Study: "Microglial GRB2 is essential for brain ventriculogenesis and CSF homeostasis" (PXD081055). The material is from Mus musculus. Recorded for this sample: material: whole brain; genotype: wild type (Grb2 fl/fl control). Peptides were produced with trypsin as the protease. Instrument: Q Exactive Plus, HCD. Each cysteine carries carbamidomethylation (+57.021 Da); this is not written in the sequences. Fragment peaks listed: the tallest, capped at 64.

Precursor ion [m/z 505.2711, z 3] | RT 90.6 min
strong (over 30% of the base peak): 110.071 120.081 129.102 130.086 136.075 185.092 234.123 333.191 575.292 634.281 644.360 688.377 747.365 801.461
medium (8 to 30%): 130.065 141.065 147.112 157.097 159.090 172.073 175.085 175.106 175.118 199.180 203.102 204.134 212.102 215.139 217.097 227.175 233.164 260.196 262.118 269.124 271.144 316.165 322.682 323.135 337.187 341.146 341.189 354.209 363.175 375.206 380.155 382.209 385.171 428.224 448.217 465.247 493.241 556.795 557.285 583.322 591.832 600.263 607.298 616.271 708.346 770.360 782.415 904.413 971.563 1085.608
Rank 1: TTEPNGLILFSHGK, 0.99
Chemical formula: C68H108N18O21
Calculated mass: 1512.7936 Da
Intensity explained: 43%
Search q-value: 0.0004
Protein: Neurexin-1 (Nrxn1, Q9CS84)
Location: 517-530
Taxon: Mus musculus
Peak labels: 147.112 -> y1 +K | 204.134 -> y2 +G | 341.189 -> y3 +H | 428.224 -> y4 +S | 575.292 -> y5 +F | 688.377 -> y6 +L | 801.461 -> y7 +I | 971.563 -> y9 +GL | 1085.608 -> y10 +N | 591.832 -> y11^2+ +P | 203.102 -> b2 +TT | 600.263 -> b6 | 129.102 -> y1-H2O | 130.086 -> y1-NH3 | 557.285 -> y5-H2O | 583.322 -> y11-NH3^2+ | 185.092 -> b2-H2O | 175.106 -> a2 | 269.124 -> PNG internal | 323.135 -> EPN-H2O internal | 341.146 -> EPN internal | 382.209 -> PNGL internal | 110.071 -> imm(H) | 120.081 -> imm(F)